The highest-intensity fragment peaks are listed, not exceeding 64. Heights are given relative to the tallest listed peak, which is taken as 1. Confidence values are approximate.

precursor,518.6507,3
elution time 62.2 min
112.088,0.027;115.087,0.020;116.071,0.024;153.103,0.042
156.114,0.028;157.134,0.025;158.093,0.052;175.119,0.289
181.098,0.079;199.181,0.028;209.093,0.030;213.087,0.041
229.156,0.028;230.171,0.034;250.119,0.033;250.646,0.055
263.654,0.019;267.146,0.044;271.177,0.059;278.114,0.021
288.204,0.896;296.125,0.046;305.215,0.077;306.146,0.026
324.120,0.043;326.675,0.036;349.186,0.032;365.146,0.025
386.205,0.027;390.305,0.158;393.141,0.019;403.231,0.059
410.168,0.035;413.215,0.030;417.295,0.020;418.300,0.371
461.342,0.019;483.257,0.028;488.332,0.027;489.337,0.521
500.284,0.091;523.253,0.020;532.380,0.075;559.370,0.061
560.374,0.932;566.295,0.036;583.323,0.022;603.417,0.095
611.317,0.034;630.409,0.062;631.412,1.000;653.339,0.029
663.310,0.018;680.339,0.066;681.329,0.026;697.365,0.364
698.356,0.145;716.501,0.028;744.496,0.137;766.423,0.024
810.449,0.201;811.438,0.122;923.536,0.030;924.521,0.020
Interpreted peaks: 175.119 is y1 | 288.204 is y2 | 403.231 is y3 | 500.284 is y4 | 250.646 is y4 2+ | 583.323 is y5 | 697.365 is y6 | 349.186 is y6 2+ | 810.449 is y7 | 923.536 is y8 | 418.300 is b1 | 489.337 is b2 | 560.374 is b3 | 631.412 is b4 | 744.496 is b5 | 158.093 is y1-NH3 | 271.177 is y2-NH3 | 386.205 is y3-NH3 | 483.257 is y4-NH3 | 566.295 is y5-NH3 | 680.339 is y6-NH3 | 390.305 is a1 | 461.342 is a2 | 532.380 is a3 | 603.417 is a4 | 716.501 is a5 | 153.103 is internal-T(-18.01)P-CO | 181.098 is internal-T(-18.01)P | 213.087 is internal-PD | 278.114 is internal-T(-18.01)PD-H2O | 296.125 is internal-T(-18.01)PD | 410.168 is internal-NT(-18.01)PD | 112.088 is immonium R-NH3 | 305.215 is whole tag
Interpretation: (+304.21)-IAAAILNT(-18.01)PDLR - 0.90
Chemical formula: C64[13C]7H121N17[15N]2O19; Precursor error: +2.6 ppm; Bonds covered: 11 of 11; Protein match: Aspartate aminotransferase, mitochondrial (GOT2, P00505); Residues: 326-337; Precursor neutral mass: 1552.930 Da

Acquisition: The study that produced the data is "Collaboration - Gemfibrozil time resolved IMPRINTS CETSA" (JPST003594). The analysed material came from Homo sapiens. Recorded for this sample: strain: PC3; fraction: 18. Enzymatic digestion was performed using trypsin. Instrument: Q Exactive; fragmentation: HCD.